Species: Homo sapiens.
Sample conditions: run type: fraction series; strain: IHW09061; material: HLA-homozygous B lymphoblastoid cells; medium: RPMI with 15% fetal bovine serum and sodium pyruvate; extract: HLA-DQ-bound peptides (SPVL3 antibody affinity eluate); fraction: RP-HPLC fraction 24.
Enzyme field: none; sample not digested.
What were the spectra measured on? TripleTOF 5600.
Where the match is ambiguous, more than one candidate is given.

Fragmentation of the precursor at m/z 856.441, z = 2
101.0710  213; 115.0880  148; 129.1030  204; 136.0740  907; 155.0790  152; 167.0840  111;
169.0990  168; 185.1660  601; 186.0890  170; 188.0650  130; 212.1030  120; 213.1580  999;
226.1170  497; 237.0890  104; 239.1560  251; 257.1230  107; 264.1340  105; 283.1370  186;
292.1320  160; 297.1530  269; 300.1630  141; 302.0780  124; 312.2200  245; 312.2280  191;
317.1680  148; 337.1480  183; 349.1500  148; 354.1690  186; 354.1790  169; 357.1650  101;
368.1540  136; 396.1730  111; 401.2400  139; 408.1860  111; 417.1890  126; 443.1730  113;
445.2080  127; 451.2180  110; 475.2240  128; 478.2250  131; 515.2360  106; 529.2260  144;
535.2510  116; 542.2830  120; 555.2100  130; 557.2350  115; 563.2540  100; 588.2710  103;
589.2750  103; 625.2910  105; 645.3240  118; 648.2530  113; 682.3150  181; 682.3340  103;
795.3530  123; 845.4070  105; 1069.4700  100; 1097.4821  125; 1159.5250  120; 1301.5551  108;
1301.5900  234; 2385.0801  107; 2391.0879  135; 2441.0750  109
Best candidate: VLVVGYGDLNGKEYW
Estimated confidence: 0.90
Modifications: none
Molecular formula: C81H118N18O23
Calculated monoisotopic mass: 1710.8617 Da
Explained intensity: 32%
Bonds covered: 6 of 14
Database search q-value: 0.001
Neutral mass: 1710.867 Da
Interpreted peaks: 136.0740 is imm(Y), 185.1660 is a2, 213.1580 is b2, 300.1630 is internal NGK, 312.2280 is b3, 368.1540 is y2, 478.2250 is internal GKEY, 625.2910 is y4, 682.3150 is y5, 1301.5900 is y11